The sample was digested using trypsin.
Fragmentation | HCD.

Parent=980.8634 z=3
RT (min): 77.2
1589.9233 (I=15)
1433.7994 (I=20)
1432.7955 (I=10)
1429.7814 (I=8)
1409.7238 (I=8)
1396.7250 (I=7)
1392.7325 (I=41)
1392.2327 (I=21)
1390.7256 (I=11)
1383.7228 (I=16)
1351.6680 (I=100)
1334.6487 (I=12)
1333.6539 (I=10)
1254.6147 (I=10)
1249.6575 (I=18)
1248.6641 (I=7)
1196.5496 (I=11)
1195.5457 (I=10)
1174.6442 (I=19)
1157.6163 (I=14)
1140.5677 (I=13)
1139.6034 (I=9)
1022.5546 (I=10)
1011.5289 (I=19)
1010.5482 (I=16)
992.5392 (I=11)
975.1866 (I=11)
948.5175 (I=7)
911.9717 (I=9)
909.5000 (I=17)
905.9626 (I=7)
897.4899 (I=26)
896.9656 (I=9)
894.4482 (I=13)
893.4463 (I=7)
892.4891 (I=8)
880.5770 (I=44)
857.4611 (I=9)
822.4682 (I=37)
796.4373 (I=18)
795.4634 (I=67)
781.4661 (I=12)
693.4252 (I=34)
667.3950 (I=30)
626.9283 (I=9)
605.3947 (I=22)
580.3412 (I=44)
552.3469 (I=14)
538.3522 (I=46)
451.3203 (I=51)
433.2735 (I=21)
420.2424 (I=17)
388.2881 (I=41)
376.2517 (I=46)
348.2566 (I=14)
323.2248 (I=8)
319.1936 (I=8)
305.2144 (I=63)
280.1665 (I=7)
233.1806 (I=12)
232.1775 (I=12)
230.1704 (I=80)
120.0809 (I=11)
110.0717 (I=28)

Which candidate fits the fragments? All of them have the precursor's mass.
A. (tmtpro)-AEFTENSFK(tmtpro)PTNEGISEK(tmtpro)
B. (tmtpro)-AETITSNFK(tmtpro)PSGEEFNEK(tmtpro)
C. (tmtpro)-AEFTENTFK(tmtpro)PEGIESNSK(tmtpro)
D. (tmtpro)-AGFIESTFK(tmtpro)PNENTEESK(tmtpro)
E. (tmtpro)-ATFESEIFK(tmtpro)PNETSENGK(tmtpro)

(tmtpro)-AGFIESTFK(tmtpro)PNENTEESK(tmtpro), listed as D.

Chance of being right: 0.99
Peak assignments:
- imm(F), 120.0809
- whole tag, 305.2144
- a1, 348.2566
- b1, 376.2517
- b2, 433.2735
- y1, 451.3203
- y2, 538.3522
- a3, 552.3469
- b3, 580.3412
- y3, 667.3950
- b4, 693.4252
- b9 2+, 795.4634
- y4, 796.4373
- b5, 822.4682
- y10 2+, 892.4891
- y5, 897.4899
- b6, 909.5000
- p-NH3 3+, 975.1866
- b7-H2O, 992.5392
- b7, 1010.5482
- y6, 1011.5289
- b13 2+, 1022.5546
- b8-H2O, 1139.6034
- y7, 1140.5677
- b8, 1157.6163
- y8, 1254.6147
- y9-H2O, 1333.6539
- y9-NH3, 1334.6487
- y9, 1351.6680
- b9, 1589.9233